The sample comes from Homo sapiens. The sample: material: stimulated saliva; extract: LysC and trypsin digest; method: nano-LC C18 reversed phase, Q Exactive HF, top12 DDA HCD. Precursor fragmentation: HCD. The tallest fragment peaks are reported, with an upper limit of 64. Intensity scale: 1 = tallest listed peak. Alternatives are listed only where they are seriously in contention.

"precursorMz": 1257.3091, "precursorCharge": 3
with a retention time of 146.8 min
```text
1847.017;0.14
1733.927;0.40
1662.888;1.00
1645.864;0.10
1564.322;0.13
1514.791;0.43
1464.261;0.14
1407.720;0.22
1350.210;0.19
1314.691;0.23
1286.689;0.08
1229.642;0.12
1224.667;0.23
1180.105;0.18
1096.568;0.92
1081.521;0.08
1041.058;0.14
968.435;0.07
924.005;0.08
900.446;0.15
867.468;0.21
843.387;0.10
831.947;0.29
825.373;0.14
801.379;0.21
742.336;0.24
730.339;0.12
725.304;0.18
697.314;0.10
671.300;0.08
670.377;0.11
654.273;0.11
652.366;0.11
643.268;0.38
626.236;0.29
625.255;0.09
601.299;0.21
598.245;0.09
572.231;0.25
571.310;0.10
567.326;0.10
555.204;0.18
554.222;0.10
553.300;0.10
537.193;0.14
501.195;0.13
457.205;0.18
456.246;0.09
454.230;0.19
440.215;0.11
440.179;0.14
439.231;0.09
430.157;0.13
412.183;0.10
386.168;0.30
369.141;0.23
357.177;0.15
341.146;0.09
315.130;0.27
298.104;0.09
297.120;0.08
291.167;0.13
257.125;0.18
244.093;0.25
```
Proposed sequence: AANEADAVTLDAGLVYDAYLAPNNLKPVVAEFYGSK, 99%
PTMs: none; Elemental formula: C171H261N41O55; Monoisotopic mass: 3768.8887 Da; Source protein: Serotransferrin (TF, P02787); Location: 72-107
What each peak is:
mz,ion
1662.888,y15
1096.568,y10
1514.791,y28^2+
1733.927,y16
643.268,b7
386.168,b4
626.236,b7-NH3
831.947,y15^2+
315.130,int ANE
572.231,b6
244.093,int NE
742.336,b8
1224.667,y11
1314.691,y24^2+
369.141,b4-NH3
1407.720,y26^2+
801.379,y7
867.468,y16^2+
601.299,y5
1350.210,y25^2+
454.230,y4
725.304,b8-NH3
1180.105,y21^2+
257.125,b3
457.205,b5
555.204,b6-NH3
900.446,y8
357.177,int ADAV
1847.017,y17
440.179,b5-NH3
1464.261,y27^2+
1041.058,y19^2+
825.373,b9-H2O
291.167,y3
430.157,int NEAD
1564.322,y29^2+
730.339,y6
1229.642,y22^2+
554.222,b6-H2O
843.387,b9
1645.864,y15-NH3
567.326,int PNNLK
625.255,b7-H2O
439.231,int PNNL
924.005,y17^2+
297.120,int ANE-H2O